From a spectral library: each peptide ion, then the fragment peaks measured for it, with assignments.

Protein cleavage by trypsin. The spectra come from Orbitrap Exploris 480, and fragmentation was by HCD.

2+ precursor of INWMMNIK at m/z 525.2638
101.071 10
102.055 13
104.053 9 immonium M
110.071 44
120.080 63
129.102 58 y1-H2O
130.065 12
130.086 20 y1-NH3
136.075 44
141.103 12
143.118 66
144.080 18
147.113 40 y1
155.118 9
157.133 20
159.091 44 immonium W
169.133 21
171.112 36
173.128 17
175.119 23
183.112 32
185.128 12
185.164 22
187.144 26
197.128 19
199.180 11
200.139 21 a2
201.123 20
209.103 15
211.107 23 b2-NH3
215.138 31
226.155 14
228.134 57 b2
229.116 29
233.131 49
233.165 16
244.165 100
260.197 12 y2
261.127 22
273.135 9
301.129 12
318.127 9
322.186 36
337.186 10
355.198 9
358.160 20
374.210 14
374.240 10 y3
377.131 10 int MMN
402.223 21
403.189 10 y6-NH3++
409.282 14
411.229 10
414.214 9 b3
451.229 18
451.699 9
452.223 10
454.298 11
457.266 11
468.742 39
493.791 9
497.305 11
505.281 50 y4
506.276 25
507.293 26
516.279 10
516.764 12
517.261 16
568.342 9
579.325 33
606.335 28
608.831 15
609.343 14
636.319 56 y5
677.373 61
692.407 25
693.396 9
701.392 13
728.386 9
736.909 29
788.415 15
790.461 70
791.407 9
807.378 16
821.450 22
822.399 98 y6
834.458 12
835.429 11
836.441 16
904.477 12
913.527 11
919.414 24 y7-NH3
932.530 19
936.449 79 y7
946.499 9
947.484 11
1018.522 14
1019.515 17
1079.606 15
1080.594 23
Match probability: 90%

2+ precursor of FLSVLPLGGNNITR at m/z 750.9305
102.055 7
104.053 4
104.614 4
120.081 21 immonium F
129.102 8
136.075 7
143.117 4
144.081 95
147.113 7
157.134 5
159.076 4
169.076 6
170.060 4
171.092 46
175.119 24 y1
182.060 18
185.128 8
191.117 7
199.143 4
199.180 18
201.123 5
212.103 6
222.087 12
227.176 8
229.118 4
233.165 12 a2
244.165 14
250.082 8
261.159 14 b2
270.180 4
282.180 5
288.202 5
294.123 10
300.193 5
305.124 5
325.186 6
330.181 16 b3-H2O
343.143 6
348.192 8 b3
353.127 32
369.248 4
381.122 27
389.251 11 y3
419.267 5 a4
429.248 21 b4-H2O
443.263 4
447.260 9 b4
456.226 4
466.212 5
469.275 4
471.261 11 y9++
486.303 85
494.206 12
527.807 5 y10++
532.351 6
559.233 4
567.255 5
577.242 10
595.252 11
633.371 46
643.345 7
652.345 65
653.818 9
654.305 5
657.339 16
662.329 30
671.330 7
691.286 10
709.295 20
730.387 5
731.380 8 y7
732.367 7
735.441 5
742.867 8
747.415 42
828.366 5
831.430 15
844.456 5 y8
848.462 76
856.360 15
941.516 100 y9
943.498 6
944.513 7
961.548 45
963.454 4
1042.618 5
1043.618 14
1044.619 21
1054.603 15 y10
1092.589 6
1149.593 9
1206.629 28
1228.572 4
1240.696 10 y12
1244.694 4
1274.681 14
1303.682 63
1331.665 5
1341.658 6
1358.687 76
Match probability: 99%

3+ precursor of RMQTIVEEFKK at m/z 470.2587
101.071 9 immonium Q
102.055 10 immonium E
104.052 7 immonium M
117.066 7
120.081 21 immonium F
129.102 46 y1-H2O
130.086 6 y1-NH3
136.075 29
145.061 6
145.097 6
147.113 16 y1
159.091 4
173.092 5
173.128 18
175.119 8
178.086 4
183.076 5
183.149 14
185.164 27
200.103 7
201.123 10
207.112 15
211.144 19
213.160 8
215.140 4
217.136 4
223.107 100
229.118 5
234.144 4
235.107 14
242.186 4
245.132 7
250.125 8 b4-H2O++
251.102 26
259.132 4 b4++
260.196 29
272.171 8
275.207 8 y2
276.172 8
288.148 7 b2
292.671 7
302.657 9
315.130 5
317.172 6
317.674 11
321.176 11
324.227 12
331.677 4 y5-H2O++
337.168 9
338.134 4
346.175 5
358.160 6 int VEE
371.169 4
390.218 5 y6++
416.207 13 b3
422.275 8 y3
443.272 11
449.205 4
473.225 5
489.262 7 a4
499.243 12 b4-H2O
507.255 8
517.255 45 b4
519.253 4
524.780 5
525.283 5
551.324 8 y4
569.343 5
570.345 6
582.296 6
586.303 5
600.334 7
602.348 9
604.305 29
626.360 23
629.373 4
630.339 24 b5
633.333 8
634.343 9
635.333 4
662.348 9 y5-H2O
671.301 5
673.328 8
677.325 5
680.359 28 y5
691.340 63
698.433 4
704.373 4
705.375 6
729.401 5 b6
730.330 4
740.382 10
741.320 9
770.370 6
779.428 30 y6
827.414 22
867.469 9
885.538 15
897.402 5
1000.566 9
Match probability: 99%

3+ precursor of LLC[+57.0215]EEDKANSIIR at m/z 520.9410
101.071 8
102.055 14 immonium E
104.053 12
110.071 12
115.086 8
120.081 57
129.102 59
130.086 21
131.118 6
133.043 18 immonium C(cam)
136.075 81
143.081 11
143.118 10
147.113 41
169.133 9
171.112 7
173.092 6
175.119 28 y1
180.102 42
185.164 12
187.144 12
197.128 13
199.180 71 a2
200.139 6
201.087 6
203.121 7
215.139 12
219.149 18
226.119 6
227.175 19 b2
233.164 37
244.130 7
244.166 7
249.159 8
260.196 7
261.126 13
261.159 13
262.086 14
262.149 6
265.118 27
277.154 8
288.202 6 y2
290.080 13
293.113 11
376.153 14
391.239 7
419.122 6 int C[+57.0215]EE
430.712 7
433.693 6
445.550 8 y11+++
458.763 6 y8++
465.692 8
488.324 8
488.773 7
490.238 23
506.268 7
512.247 6
514.280 8 y9-H2O++
515.278 51
523.287 9 y9++
555.233 36
567.288 9
570.794 14
578.800 13 y10-H2O++
587.805 16 y10++
602.362 16 y5
614.401 7
617.326 6
634.355 10
638.809 10
650.837 17
651.377 7
658.814 8 y11-H2O++
659.307 19 y11-NH3++
667.361 6
667.821 100 y11++
673.400 27 y6
677.358 6
691.865 7
695.349 7
723.861 16
724.362 41 y12++
731.366 13
749.384 35
782.298 7
783.344 86
795.366 20
798.399 10
801.496 13 y7
810.383 7
831.458 16
860.425 6
861.453 9
866.372 7
878.429 20
895.382 7
916.521 13 y8
930.374 15
1029.550 19
1045.561 15 y9
Match probability: 99%

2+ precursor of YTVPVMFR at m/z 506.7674
120.081 2 immonium F
136.075 21 immonium Y
159.113 2
169.133 5 int VP-CO
173.128 2
175.119 5 y1
192.102 9
197.128 5 int VP
202.086 1
221.092 1
230.081 4
237.123 16 a2
247.107 41 b2-H2O
265.118 15 b2
305.160 1 y2-NH3
318.180 2
322.187 1 y2
325.178 25 y5++
328.166 2 int PVM
346.176 9 b3-H2O
374.712 3 y6++
436.203 2 y3-NH3
453.227 7 y3
529.308 1
552.297 7 y4
632.323 4 y5-NH3
649.348 100 y5
748.416 21 y6
849.463 8 y7
859.439 2
Match probability: 99%

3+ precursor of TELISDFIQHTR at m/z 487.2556
101.071 5 immonium Q
102.055 7 immonium E
104.053 9
110.071 4 immonium H
120.081 100 immonium F
129.066 4
129.102 34
130.086 6
136.075 27
140.070 5
143.118 5
147.112 12
157.133 8
159.092 9
168.065 4
173.128 3
175.119 11 y1
185.092 5
185.129 4
185.164 40
191.118 10
197.128 4
199.180 17
200.139 4
201.123 7
203.102 24 a2
207.113 3
213.159 19
215.139 5
217.079 3
219.149 22
227.175 5
229.117 4
231.097 20 b2
235.107 10
242.150 10
243.133 3
245.074 3
246.181 11
247.144 6
260.197 3
261.158 3
263.102 8
276.166 4 y2
283.143 4
334.138 4
341.218 5
344.182 4 b3
350.134 3 int SDF
401.220 3 y6++
413.225 7 y3
423.234 3
430.766 3
432.256 6
459.245 3
461.242 3
501.289 3
502.250 13 y8++
518.755 8
531.327 6
541.283 11 y4
547.307 4
548.312 5
556.309 3
556.803 6
558.792 8 y9++
562.322 4
611.295 14
615.336 6 y10++
630.827 3
646.381 6
647.383 9
654.368 7 y5
660.367 3
675.403 3
678.393 3
697.331 3
726.322 36
728.318 4
746.437 8
753.875 4
754.386 5
759.465 14
760.465 43
784.435 5
786.426 3
792.428 4
796.385 3
801.435 7 y6
820.443 3
841.443 5
859.543 6
860.530 4
873.389 14
888.474 3
909.501 6
916.454 5 y7
980.544 4
1003.495 21 y8
1036.506 3
Match probability: 99%